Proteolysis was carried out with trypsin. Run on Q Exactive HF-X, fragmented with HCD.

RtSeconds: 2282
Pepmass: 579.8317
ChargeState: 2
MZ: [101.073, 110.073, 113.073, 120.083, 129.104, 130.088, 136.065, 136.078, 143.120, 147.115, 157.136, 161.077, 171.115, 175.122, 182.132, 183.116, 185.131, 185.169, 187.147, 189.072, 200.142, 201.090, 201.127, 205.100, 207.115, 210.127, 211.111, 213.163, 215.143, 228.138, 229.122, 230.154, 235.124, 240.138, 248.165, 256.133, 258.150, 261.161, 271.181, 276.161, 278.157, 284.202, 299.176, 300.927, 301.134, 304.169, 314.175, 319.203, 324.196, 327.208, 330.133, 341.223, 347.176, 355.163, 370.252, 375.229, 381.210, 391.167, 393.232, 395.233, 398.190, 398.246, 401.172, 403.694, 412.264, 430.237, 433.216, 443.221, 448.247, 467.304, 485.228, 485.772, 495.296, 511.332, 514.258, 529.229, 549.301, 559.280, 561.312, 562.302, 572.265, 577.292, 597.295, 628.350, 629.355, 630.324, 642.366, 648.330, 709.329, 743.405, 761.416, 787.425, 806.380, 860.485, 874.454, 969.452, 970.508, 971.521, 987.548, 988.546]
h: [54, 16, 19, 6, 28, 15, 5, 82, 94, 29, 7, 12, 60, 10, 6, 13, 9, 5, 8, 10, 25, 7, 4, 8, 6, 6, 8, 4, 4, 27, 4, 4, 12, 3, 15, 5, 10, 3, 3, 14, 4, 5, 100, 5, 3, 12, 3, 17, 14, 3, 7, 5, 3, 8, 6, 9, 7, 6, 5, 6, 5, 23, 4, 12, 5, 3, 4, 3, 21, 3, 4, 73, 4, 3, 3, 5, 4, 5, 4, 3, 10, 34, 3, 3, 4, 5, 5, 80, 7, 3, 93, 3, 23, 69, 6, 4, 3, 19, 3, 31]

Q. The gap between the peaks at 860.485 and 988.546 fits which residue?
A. Observed 128.061, residue mass 128.059, matched to glutamine (Q).

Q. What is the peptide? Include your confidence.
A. AVQVLAEEATK (prob. 0.99)

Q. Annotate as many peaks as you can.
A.
Q immonium	101.073
y1-H2O	129.104
y1-NH3	130.088
a2	143.120
y1	147.115
int. LA-CO	157.136
b2	171.115
int. LA	185.131
int. VL-CO	185.169
int. VQ-CO	200.142
int. AE	201.090
int. VL	213.163
int. VQ	228.138
y2-H2O	230.154
y2	248.165
a3	271.181
int. VLA	284.202
b3	299.176
int. LAE	314.175
y3	319.203
int. VQV	327.208
int. AEE	330.133
int. QVL	341.223
a4	370.252
y7^2	381.210
b4	398.246
int. AEEA	401.172
int. QVLA	412.264
y4-H2O	430.237
int. LAEE	443.221
y4	448.247
y9-H2O^2	485.772
b5	511.332
y5-H2O	559.280
y5	577.292
y6-H2O	630.324
y6	648.330
y7-H2O	743.405
y7	761.416
y8	860.485
y9-NH3	971.521
y9	988.546
Likely interfering peptide: GMYPHYMMK (2+), giving b2 189.072, y2 278.157, y4 572.265, y5 709.329, y6 806.380, y7 969.452